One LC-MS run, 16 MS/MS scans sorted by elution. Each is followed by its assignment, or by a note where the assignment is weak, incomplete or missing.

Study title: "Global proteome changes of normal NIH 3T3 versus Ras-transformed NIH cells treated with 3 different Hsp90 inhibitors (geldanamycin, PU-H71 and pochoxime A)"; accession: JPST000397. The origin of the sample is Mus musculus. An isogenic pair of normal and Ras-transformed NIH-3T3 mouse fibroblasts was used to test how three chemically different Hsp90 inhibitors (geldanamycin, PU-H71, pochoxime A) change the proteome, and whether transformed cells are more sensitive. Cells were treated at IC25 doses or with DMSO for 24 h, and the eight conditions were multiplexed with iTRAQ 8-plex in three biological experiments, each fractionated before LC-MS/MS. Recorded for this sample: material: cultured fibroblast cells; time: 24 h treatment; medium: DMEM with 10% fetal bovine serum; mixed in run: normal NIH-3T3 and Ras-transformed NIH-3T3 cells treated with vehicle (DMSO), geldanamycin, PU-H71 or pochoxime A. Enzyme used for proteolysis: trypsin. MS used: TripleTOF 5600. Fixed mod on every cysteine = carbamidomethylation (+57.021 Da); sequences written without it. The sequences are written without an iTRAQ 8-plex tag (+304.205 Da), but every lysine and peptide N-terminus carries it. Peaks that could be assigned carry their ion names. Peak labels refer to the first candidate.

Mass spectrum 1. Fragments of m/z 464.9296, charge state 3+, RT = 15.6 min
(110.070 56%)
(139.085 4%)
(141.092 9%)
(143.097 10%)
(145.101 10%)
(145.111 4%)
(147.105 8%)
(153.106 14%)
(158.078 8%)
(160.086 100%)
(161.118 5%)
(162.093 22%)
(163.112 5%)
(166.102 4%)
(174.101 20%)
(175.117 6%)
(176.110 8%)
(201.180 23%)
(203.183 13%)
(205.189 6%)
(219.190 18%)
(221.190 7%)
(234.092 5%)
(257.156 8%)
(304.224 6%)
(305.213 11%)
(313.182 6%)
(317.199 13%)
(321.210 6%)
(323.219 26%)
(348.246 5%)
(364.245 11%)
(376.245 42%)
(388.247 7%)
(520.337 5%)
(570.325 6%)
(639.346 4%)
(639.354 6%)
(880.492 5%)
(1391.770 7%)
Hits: no peptide assigned

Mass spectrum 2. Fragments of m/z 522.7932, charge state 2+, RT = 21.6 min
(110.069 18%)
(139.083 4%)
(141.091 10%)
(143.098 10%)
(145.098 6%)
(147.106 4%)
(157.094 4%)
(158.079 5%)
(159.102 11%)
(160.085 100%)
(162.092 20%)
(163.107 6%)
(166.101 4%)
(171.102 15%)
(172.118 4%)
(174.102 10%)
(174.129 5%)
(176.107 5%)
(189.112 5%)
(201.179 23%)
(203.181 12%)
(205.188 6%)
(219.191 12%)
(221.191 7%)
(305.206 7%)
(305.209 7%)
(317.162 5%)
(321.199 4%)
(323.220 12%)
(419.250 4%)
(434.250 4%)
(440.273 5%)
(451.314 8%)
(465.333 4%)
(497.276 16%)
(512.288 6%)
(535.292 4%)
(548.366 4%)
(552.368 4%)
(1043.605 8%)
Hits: no peptide assigned

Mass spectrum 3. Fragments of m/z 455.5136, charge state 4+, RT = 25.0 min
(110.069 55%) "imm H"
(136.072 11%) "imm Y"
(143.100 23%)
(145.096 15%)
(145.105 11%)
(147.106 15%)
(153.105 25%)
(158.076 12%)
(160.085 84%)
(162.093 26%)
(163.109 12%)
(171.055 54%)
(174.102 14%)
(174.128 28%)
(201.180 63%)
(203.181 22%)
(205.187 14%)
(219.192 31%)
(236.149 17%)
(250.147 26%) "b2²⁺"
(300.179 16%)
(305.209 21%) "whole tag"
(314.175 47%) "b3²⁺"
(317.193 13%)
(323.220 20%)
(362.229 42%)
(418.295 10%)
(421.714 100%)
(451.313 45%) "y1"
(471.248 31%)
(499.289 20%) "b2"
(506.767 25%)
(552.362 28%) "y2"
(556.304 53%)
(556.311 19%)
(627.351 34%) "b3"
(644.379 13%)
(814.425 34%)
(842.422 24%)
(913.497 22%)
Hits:
- HGQYLIGHGTK (very low)

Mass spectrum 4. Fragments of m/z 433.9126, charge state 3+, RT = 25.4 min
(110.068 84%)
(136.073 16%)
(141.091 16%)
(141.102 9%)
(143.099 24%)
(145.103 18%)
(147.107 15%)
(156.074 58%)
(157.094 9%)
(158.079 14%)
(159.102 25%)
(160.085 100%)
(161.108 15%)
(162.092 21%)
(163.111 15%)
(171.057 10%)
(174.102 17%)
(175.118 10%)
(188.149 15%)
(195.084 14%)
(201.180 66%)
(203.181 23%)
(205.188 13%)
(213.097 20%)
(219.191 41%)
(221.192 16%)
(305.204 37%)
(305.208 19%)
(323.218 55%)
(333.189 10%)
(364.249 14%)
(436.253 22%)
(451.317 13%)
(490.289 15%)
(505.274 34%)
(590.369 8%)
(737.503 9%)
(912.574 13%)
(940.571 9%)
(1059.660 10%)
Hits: no reliable match

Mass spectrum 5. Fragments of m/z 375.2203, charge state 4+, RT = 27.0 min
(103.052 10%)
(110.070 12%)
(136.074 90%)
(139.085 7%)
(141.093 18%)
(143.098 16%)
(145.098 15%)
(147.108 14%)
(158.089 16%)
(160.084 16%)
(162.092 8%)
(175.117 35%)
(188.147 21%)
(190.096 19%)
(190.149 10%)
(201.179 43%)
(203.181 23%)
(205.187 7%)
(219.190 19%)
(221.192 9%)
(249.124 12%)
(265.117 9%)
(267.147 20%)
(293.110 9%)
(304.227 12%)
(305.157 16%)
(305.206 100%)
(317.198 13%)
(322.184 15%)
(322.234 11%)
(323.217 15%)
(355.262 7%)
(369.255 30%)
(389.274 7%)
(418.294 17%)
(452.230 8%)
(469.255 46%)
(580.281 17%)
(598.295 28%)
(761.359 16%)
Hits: unidentified

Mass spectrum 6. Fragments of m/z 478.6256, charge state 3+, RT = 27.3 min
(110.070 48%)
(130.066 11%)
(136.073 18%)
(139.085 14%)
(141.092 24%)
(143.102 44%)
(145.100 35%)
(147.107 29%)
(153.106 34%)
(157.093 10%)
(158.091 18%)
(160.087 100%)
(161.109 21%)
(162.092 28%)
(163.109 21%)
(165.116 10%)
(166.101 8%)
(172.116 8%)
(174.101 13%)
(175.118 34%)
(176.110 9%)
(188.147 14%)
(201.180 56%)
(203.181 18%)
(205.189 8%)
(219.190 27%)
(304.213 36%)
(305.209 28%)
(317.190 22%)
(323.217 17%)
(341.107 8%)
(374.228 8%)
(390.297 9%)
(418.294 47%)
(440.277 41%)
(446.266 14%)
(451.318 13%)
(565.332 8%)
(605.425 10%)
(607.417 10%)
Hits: not identified

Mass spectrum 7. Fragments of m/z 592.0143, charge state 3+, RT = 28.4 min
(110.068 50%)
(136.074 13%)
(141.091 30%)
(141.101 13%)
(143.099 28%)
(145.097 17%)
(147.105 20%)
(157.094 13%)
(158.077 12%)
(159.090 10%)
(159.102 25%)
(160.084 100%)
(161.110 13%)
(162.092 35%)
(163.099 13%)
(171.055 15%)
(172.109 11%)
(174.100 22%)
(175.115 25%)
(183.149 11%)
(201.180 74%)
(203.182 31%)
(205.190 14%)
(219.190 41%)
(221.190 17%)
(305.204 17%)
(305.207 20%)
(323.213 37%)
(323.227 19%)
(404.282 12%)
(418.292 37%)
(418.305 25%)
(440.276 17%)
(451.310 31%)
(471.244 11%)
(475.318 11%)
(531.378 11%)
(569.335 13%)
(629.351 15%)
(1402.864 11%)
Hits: unknown

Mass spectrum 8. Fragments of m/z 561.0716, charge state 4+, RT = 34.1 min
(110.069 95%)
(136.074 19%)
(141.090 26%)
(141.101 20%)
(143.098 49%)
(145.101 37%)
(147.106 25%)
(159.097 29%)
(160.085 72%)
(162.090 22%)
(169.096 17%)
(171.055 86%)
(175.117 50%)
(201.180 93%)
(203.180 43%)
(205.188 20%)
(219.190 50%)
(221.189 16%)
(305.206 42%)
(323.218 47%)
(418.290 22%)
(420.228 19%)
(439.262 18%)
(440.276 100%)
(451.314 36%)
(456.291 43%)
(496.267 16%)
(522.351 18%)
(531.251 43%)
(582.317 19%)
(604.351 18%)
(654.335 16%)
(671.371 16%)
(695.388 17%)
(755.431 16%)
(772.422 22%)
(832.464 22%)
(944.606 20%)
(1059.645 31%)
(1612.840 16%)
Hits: no peptide assigned

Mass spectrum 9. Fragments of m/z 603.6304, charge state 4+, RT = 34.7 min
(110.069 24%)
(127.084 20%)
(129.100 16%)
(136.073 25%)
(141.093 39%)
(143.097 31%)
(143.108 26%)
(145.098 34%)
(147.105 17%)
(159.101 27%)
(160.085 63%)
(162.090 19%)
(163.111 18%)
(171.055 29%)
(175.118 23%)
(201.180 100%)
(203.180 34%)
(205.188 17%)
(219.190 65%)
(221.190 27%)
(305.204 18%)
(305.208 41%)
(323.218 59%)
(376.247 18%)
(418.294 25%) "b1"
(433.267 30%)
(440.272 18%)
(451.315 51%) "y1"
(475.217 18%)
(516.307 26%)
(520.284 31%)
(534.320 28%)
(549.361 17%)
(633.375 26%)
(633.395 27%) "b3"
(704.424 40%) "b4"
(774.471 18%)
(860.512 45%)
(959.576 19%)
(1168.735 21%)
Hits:
- LTNAVNVTNALLKK (low)

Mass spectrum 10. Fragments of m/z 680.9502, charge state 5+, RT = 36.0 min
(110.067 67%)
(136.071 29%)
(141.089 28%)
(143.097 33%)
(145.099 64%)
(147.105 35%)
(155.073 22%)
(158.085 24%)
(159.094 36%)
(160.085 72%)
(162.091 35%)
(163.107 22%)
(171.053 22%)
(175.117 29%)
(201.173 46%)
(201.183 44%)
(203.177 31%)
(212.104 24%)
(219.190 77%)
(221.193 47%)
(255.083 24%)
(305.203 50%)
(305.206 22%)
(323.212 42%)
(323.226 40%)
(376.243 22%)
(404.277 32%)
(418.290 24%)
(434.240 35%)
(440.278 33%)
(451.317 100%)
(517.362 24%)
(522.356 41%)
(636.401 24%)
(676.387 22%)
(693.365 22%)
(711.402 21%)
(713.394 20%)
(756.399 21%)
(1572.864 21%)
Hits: no confident match

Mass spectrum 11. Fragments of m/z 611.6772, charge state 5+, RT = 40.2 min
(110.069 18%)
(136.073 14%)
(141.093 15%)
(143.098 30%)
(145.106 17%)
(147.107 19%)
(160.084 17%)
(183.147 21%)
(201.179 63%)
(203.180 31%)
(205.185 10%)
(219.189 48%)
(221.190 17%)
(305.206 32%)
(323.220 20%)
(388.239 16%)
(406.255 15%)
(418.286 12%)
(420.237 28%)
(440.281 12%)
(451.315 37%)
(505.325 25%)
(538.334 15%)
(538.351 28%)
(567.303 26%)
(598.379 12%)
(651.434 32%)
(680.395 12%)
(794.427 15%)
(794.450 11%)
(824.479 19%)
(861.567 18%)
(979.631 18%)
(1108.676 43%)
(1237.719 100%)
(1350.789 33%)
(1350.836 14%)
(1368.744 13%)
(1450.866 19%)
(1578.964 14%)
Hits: none found

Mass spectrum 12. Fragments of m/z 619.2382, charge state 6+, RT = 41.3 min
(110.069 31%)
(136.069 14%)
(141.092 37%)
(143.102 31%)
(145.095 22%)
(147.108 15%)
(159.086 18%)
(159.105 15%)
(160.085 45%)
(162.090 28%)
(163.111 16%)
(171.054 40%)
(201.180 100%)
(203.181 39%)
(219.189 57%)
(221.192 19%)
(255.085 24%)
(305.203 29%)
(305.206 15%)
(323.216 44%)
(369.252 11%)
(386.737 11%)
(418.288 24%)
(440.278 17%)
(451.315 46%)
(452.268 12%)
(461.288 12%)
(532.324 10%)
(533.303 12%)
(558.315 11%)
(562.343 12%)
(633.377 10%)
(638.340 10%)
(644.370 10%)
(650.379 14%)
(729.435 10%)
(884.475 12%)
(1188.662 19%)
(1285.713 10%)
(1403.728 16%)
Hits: unassigned

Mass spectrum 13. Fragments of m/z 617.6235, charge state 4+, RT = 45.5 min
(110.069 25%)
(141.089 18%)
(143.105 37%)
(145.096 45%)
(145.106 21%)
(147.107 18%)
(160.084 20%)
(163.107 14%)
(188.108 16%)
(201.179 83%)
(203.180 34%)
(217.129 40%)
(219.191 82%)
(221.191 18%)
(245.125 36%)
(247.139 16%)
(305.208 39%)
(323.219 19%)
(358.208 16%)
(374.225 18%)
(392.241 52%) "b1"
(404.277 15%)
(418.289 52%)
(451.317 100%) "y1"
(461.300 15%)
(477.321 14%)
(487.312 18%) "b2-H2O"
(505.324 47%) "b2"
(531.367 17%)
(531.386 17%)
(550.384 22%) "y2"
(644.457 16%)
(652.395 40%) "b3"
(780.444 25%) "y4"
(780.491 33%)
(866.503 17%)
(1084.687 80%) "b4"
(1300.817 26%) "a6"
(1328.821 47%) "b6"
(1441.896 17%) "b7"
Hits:
- SIFKPFIFVDDVK (very high)
Bond coverage: 9 of 12 | Stretches of unproven order: P5-F6, F8-V9

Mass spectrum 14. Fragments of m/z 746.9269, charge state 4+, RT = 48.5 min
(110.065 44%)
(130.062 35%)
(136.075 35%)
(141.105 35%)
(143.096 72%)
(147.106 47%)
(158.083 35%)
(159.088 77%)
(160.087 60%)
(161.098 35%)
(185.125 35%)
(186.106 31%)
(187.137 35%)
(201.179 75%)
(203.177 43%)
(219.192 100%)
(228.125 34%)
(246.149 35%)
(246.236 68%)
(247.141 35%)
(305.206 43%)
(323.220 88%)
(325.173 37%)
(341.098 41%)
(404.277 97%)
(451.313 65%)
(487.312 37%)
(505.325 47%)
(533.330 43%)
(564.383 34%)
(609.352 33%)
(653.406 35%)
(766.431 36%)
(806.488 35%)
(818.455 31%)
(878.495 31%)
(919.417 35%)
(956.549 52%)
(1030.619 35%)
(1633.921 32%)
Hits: no reliable match

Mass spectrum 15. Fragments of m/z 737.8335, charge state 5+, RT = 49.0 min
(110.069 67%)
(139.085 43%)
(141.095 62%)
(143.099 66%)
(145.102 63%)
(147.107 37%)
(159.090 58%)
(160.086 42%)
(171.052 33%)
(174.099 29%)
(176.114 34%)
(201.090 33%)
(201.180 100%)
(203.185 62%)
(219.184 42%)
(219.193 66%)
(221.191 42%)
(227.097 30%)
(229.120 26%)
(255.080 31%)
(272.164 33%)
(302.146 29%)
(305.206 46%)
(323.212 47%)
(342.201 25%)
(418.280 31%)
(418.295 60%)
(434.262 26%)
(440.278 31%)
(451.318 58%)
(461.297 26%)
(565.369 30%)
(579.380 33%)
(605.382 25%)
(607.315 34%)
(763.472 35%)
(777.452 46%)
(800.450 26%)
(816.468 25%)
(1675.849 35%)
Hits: unidentified

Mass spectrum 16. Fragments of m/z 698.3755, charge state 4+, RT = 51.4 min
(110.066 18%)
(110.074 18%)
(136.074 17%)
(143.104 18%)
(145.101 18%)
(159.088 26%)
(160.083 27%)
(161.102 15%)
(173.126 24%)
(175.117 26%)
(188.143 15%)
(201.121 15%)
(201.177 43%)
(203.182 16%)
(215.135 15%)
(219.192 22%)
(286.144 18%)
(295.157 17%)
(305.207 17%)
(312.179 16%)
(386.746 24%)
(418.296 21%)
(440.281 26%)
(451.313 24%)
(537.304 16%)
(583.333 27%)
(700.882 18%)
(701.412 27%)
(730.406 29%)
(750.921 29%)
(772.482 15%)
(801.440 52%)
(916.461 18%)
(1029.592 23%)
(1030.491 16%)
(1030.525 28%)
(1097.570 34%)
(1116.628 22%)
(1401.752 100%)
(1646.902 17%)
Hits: no reliable match